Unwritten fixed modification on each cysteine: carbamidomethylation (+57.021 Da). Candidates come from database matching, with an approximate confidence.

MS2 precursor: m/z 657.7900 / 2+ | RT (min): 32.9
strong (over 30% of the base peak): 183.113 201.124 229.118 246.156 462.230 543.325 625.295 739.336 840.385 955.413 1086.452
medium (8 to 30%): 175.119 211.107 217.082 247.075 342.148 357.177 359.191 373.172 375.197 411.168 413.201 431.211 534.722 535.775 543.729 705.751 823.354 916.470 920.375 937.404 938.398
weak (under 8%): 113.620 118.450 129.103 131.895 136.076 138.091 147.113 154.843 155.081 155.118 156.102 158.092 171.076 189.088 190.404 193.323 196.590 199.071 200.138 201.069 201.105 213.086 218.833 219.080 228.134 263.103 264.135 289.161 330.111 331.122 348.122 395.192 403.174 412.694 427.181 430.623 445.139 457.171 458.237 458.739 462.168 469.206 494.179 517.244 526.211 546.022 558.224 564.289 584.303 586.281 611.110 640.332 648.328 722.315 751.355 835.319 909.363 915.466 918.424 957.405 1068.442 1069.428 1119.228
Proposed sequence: EVMN(+0.98)TNYSEAR - highly likely
Modifications: deamidation on N4; Elemental formula: C53H83N15O22S; Intensity explained: 70%; Bonds covered: 9 of 10; Protein's organism: Homo sapiens; Measured neutral mass: 1313.565 Da
Assigned peaks: 175.12 is y1, 246.16 is y2, 375.20 is y3, 462.23 is y4, 625.30 is y5, 739.34 is y6, 840.39 is y7, 955.41 is y8, 1086.45 is y9, 543.73 is y9(2+), 229.12 is b2, 158.09 is y1-NH3, 722.32 is y6-NH3, 823.35 is y7-NH3, 937.40 is y8-H2O, 469.21 is y8-H2O(2+), 1068.44 is y9-H2O, 534.72 is y9-H2O(2+), 211.11 is b2-H2O, 342.15 is b3-H2O, 457.17 is b4-H2O, 558.22 is b5-H2O, 201.12 is a2, 189.09 is internal N(+0.98)T-CO, 199.07 is internal N(+0.98)T-H2O, 217.08 is internal N(+0.98)T, 219.08 is internal MN(+0.98)-CO, 247.08 is internal MN(+0.98), 330.11 is internal MN(+0.98)T-H2O, 331.12 is internal N(+0.98)TN, 348.12 is internal MN(+0.98)T, 462.17 is internal MN(+0.98)TN, 136.08 is immonium Y

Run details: The biological source of the sample is Homo sapiens. Tandem mass spectra were obtained by HCD.